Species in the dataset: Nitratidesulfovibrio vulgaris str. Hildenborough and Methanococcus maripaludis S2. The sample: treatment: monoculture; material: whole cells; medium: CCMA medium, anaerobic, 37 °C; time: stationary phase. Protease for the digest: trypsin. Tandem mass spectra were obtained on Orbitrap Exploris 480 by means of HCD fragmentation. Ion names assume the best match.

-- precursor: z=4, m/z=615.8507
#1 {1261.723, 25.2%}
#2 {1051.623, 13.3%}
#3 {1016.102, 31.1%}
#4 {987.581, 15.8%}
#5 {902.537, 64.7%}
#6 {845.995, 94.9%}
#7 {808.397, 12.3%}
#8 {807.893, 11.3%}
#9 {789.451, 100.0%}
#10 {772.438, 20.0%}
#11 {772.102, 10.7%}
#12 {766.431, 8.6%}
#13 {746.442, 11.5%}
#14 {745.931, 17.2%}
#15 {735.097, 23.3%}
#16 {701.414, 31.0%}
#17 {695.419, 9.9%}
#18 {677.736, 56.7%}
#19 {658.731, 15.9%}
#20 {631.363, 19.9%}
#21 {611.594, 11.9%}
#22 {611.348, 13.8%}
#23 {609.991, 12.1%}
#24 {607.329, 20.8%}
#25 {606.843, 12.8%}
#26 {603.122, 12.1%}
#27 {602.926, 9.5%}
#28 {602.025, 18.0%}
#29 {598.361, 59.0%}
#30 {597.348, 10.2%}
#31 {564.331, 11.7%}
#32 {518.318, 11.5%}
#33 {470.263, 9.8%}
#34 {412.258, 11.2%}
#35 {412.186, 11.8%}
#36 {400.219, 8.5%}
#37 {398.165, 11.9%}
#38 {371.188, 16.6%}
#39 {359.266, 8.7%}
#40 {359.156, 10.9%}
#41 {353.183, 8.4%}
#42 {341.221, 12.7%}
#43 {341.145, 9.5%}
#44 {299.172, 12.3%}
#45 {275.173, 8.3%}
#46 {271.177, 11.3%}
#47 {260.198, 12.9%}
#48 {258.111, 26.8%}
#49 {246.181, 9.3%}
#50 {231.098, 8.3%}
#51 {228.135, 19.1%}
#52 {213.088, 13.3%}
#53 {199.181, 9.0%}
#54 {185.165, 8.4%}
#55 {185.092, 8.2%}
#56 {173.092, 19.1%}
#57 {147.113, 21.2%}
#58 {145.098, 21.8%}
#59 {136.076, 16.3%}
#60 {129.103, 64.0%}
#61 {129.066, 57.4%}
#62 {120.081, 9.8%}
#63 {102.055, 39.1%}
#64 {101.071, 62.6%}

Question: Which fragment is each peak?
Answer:
  101.071 a2
  102.055 E immonium
  129.066 b2
  129.103 y1-H2O
  136.076 Y immonium
  145.098 internal TA-CO
  147.113 y1
  173.092 internal TA
  213.088 internal ET-H2O
  228.135 internal GGL
  231.098 internal ET
  258.111 b3
  275.173 y2
  299.172 internal AGGL
  341.145 b4-H2O
  341.221 internal GGLL
  359.156 b4
  412.186 b5-H2O
  518.318 y8^2
  564.331 y14^3
  602.025 y15^3
  611.348 parent-H2O^4
  611.594 parent-NH3^4
  631.363 y10^2
  658.731 y17^3
  677.736 y18^3
  695.419 y11^2
  701.414 y19^3
  735.097 y20^3
  745.931 y12^2
  772.102 b22^3
  772.438 b22^3 M+1
  789.451 y13^2
  845.995 y14^2
  902.537 y15^2
  987.581 y17^2
  1016.102 y18^2
  1051.623 y19^2
  1261.723 y10

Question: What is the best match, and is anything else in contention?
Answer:
1) GAETAGGLLISTKPEYKDKLIQK | firm

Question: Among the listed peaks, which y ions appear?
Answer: y1, y2, y8, y10, y11, y12, y13, y14, y15, y17, y18, y19 and y20.

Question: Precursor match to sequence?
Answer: Error in ppm: +4.1 (calculated m/z 615.8482).

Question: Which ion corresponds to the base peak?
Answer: Ion y13^2 is the peak at m/z 789.451: the last 13 residues (STKPEYKDKLIQK), charge 2+.

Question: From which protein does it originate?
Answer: Selenide, water dikinase (selD, P60820, Methanococcus maripaludis), residues 280 to 302.